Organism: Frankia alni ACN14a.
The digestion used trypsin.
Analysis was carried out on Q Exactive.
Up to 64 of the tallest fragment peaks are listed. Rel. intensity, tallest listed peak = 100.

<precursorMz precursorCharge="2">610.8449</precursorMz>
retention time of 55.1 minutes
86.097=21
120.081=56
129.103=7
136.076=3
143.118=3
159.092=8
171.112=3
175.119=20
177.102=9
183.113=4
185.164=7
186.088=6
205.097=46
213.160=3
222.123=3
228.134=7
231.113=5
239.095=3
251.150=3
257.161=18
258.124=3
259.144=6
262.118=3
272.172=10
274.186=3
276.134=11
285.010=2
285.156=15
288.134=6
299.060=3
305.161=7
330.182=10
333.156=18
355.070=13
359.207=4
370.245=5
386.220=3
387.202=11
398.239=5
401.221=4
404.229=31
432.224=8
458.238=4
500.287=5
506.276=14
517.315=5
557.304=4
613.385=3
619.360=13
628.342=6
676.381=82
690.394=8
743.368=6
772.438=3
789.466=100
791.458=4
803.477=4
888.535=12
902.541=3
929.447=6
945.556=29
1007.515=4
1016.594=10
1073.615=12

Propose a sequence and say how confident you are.
1. FGAGVLGLTMVR (99%)

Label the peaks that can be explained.
mz,ion
175.119,y1
274.186,y2
506.276,y4
619.360,y5
676.381,y6
789.466,y7
888.535,y8
945.556,y9
1016.594,y10
1073.615,y11
205.097,b2
276.134,b3
333.156,b4
432.224,b5
257.161,y2-NH3
330.182,y6-NH3(2+)
772.438,y7-NH3
500.287,y10-NH3(2+)
258.124,b3-H2O
177.102,a2
305.161,a4
404.229,a5
143.118,int. LG-CO
171.112,int. LG
185.164,int. VL-CO
186.088,int. GAG
213.160,int. VL
228.134,int. AGV
285.156,int. GAGV
86.097,imm. L/I
120.081,imm. F
Probably mixed in: HLPVTAALVWDAVGEPR, 3+, precursor 611.00. Ions: b2 251.150, y2 272.172, y4 458.238, y5 557.304, y6 628.342, b7 690.394, y7 743.368, b8 803.477, b9 902.541, y8 929.447